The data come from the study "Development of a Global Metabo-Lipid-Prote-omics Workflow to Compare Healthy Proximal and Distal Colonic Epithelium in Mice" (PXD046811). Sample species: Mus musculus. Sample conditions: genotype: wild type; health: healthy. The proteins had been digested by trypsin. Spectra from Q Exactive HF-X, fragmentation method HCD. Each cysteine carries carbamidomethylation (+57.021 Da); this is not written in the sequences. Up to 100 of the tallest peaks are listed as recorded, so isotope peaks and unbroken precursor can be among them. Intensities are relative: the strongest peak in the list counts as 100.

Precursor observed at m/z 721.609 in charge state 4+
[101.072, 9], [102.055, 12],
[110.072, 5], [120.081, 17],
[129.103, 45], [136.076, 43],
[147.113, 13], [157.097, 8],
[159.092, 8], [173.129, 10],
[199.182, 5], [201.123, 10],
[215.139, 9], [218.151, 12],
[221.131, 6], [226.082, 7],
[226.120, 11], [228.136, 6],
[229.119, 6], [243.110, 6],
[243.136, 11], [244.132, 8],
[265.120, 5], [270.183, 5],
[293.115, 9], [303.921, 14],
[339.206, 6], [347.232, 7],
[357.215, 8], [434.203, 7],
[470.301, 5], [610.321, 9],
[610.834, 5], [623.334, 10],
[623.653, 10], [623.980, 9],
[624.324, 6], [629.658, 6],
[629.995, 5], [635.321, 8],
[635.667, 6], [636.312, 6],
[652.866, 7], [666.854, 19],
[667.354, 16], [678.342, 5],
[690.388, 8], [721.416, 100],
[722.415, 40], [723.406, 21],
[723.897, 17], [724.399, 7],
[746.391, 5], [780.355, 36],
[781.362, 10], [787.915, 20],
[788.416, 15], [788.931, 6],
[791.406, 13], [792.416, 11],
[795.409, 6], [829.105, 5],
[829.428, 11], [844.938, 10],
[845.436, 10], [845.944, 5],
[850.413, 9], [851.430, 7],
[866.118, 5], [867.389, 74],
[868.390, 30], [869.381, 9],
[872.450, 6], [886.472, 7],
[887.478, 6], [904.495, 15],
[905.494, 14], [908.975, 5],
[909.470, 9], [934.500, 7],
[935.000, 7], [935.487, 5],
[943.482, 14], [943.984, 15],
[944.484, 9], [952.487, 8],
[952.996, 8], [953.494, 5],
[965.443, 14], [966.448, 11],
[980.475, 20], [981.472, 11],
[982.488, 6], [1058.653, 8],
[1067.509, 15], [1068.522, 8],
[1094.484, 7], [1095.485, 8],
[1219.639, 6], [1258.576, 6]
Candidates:
1) DKLIAEMDRFLLENQSLSGSCESLK, high
Modifications: only the fixed ones
Bonds covered: 15 of 24
Protein match: Golgb1 protein (Golgb1, B2RWW2)
Measured neutral mass: 2882.407 Da
Residues the ladder does not order: D1-K2, A5-F10, G19-S20, C21-E22, S23-L24
Peak annotations:
imm. Q	101.072
imm. E	102.055
imm. F	120.081
y1-H2O+	129.103
y1+	147.113
b2-H2O+	226.120
b2+	244.132
b3-H2O+	339.206
y3+	347.232
b3+	357.215
y8++	434.203
b4+	470.301
b10++	610.321
b16+++	635.321
y5+	636.312
b11++	666.854
b11++ isotope	667.354
b12++	723.406
y7+	780.355
y7+ isotope	781.362
b13++	787.915
b13++ isotope	788.416
b14++	844.938
b14++ isotope	845.436
b14++ 2nd isotope	845.944
y8+	867.389
y8+ isotope	868.390
b15++	908.975
b15++ isotope	909.470
b16-H2O++	943.482
b16-H2O++ isotope	943.984
b16-H2O++ 2nd isotope	944.484
b16++	952.487
b16++ isotope	952.996
b16++ 2nd isotope	953.494
y9+	980.475
y9+ isotope	981.472
y10+	1067.509
b10+	1219.639